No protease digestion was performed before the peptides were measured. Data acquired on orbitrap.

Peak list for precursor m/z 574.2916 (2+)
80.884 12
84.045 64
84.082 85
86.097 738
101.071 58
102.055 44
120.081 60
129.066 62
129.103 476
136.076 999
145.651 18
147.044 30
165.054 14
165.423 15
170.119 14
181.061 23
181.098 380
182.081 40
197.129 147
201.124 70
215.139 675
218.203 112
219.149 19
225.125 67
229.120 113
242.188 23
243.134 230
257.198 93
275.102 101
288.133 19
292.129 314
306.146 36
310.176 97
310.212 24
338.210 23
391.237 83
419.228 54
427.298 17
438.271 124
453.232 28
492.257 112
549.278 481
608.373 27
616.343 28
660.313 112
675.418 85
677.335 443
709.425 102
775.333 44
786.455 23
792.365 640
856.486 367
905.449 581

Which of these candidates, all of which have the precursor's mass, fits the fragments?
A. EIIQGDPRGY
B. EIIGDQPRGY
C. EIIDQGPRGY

C.

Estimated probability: 99%
Peak annotations:
ion	m/z
immonium E-H2O	84.045
immonium L/I	86.097
immonium Q	101.071
a1	102.055
immonium Y	136.076
y1	182.081
int. ID-CO	201.124
a2	215.139
b2-H2O	225.125
int. ID	229.120
b2	243.134
b3-H2O	338.210
y8(2+)	453.232
y4	492.257
y5	549.278
y6-NH3	660.313
y6	677.335
y7-NH3	775.333
y7	792.365
y8	905.449